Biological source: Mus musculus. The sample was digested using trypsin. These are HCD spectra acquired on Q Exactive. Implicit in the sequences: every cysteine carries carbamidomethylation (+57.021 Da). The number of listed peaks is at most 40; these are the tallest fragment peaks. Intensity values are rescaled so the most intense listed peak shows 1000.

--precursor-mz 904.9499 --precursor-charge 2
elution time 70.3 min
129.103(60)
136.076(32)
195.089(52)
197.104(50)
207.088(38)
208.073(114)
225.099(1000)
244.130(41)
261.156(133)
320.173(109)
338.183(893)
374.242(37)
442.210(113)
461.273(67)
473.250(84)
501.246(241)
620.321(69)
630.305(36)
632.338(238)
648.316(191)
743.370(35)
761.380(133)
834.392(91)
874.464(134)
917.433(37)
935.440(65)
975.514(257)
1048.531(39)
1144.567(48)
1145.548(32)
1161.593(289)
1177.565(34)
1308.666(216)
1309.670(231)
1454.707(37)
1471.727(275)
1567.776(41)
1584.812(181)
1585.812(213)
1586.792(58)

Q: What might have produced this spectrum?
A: SHLYFWTLEGNSLNK
Conf.: 0.99
Other contenders: n/a

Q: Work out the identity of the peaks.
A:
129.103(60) y1-18
136.076(32) imm Y
195.089(52) ?
197.104(50) a2
207.088(38) b2-18
208.073(114) ?
225.099(1000) b2
244.130(41) y2-17
261.156(133) y2
320.173(109) b3-18
338.183(893) b3
374.242(37) y3
442.210(113) ?
461.273(67) y4
473.250(84) a4
501.246(241) b4
620.321(69) a5
630.305(36) b5-18
632.338(238) y6
648.316(191) b5
743.370(35) y7-18
761.380(133) y7
834.392(91) b6
874.464(134) y8
917.433(37) b7-18
935.440(65) b7
975.514(257) y9
1048.531(39) b8
1144.567(48) y10-17
1145.548(32) ?
1161.593(289) y10
1177.565(34) b9
1308.666(216) y11
1309.670(231) y11 13C
1454.707(37) y12-17
1471.727(275) y12
1567.776(41) y13-17
1584.812(181) y13
1585.812(213) y13 13C
1586.792(58) ?

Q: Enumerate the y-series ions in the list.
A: y2, y3, y4, y6, y7, y8, y9, y10, y11, y12 and y13.

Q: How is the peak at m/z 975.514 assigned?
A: The ion observed at m/z 975.514 is y9. It represents the last 9 residues (TLEGNSLNK), charge 1+.

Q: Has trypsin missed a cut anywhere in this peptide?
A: None.